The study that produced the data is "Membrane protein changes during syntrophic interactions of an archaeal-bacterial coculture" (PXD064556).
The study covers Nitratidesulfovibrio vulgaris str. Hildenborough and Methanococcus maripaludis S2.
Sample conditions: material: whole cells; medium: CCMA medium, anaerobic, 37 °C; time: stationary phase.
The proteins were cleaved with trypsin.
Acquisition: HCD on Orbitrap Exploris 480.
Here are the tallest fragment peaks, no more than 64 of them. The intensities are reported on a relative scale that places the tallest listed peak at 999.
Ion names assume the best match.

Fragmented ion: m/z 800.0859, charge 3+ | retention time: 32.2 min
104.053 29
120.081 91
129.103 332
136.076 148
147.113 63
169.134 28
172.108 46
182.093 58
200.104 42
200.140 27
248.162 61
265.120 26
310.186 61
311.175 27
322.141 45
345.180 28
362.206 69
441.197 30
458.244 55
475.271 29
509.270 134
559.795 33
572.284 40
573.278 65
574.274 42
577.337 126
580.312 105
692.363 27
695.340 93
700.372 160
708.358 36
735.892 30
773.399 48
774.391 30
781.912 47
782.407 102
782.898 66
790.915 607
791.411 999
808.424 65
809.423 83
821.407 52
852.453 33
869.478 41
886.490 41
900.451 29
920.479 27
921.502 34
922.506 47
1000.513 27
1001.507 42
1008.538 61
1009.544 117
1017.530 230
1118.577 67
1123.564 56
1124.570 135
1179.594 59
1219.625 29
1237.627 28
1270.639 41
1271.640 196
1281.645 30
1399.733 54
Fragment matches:
147.11: y1 +K
577.34: y5
692.36: y6 +D
821.41: y7 +E
920.48: y8 +V
1017.53: y9 +P
509.27: y9(2+)
1118.58: y10 +T
559.80: y10(2+)
1281.65: y11 +Y
869.48: b8
129.10: y1-18
1000.51: y9-17
852.45: b8-17
120.08: immonium F
136.08: immonium Y
Sequence: QKDPSTLVFTYTPVEDPAVYK (0.90)
Mods: none | Chemical formula: C111H168N24O35 | Monoisotopic mass: 2397.2104 Da | Matched intensity: 26% | Cleavages seen: 9 of 20 | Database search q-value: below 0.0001 | From protein: Phosphonate ABC transporter, periplasmic phosphonate-binding protein, putative (DVU_1937, Q72AQ5) | Position in protein: 54-74 | Order not fixed by the main ion series: Q1-V8, F9-T10, P17-Y20
Apparently also in the isolation window: QAKFDSLIDAFNTK, charge 2, m/z 799.42; its peaks: b2 200.10, y2 248.16, y3 362.21, b4 475.27, y5 580.31, y6 695.34, y7 808.42, y9 1008.54, y10 1123.56, y11 1270.64